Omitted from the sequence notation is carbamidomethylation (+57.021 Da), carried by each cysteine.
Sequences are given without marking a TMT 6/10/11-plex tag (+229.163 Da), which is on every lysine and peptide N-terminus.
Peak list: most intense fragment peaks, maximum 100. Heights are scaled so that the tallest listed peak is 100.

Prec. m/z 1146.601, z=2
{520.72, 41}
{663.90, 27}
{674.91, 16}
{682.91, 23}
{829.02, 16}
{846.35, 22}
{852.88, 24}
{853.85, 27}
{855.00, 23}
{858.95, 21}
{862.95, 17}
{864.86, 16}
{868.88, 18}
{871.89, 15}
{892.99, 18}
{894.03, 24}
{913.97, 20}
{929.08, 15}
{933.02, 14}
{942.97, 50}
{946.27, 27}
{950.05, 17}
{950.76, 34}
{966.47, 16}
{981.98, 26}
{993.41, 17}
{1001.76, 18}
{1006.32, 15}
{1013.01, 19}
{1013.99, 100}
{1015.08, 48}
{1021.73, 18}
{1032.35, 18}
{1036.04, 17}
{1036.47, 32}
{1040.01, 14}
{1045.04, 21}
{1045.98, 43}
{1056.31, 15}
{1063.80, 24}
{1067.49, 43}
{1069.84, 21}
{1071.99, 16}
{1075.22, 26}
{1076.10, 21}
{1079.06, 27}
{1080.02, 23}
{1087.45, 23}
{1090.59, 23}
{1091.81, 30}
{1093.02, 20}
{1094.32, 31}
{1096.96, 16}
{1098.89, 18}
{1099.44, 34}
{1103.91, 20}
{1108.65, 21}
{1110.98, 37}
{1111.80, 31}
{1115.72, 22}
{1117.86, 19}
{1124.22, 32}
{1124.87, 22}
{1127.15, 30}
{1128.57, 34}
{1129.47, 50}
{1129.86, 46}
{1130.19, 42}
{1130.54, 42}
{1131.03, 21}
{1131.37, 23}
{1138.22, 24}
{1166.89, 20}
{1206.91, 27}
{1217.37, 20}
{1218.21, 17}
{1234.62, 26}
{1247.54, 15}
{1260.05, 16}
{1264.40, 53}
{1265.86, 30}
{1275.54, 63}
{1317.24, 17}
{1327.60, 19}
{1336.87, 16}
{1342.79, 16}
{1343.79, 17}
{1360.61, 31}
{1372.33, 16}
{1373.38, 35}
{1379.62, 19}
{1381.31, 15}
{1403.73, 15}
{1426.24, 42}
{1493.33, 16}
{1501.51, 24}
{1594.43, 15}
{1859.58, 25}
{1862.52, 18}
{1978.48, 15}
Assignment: no confident match

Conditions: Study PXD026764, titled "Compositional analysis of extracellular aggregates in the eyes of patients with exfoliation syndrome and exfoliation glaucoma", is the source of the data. The sample was sourced from Homo sapiens. Proteins were subjected to digestion with trypsin. Measured on Orbitrap Fusion (CID). Fragments were measured at unit resolution, so match them within 0.5 m/z.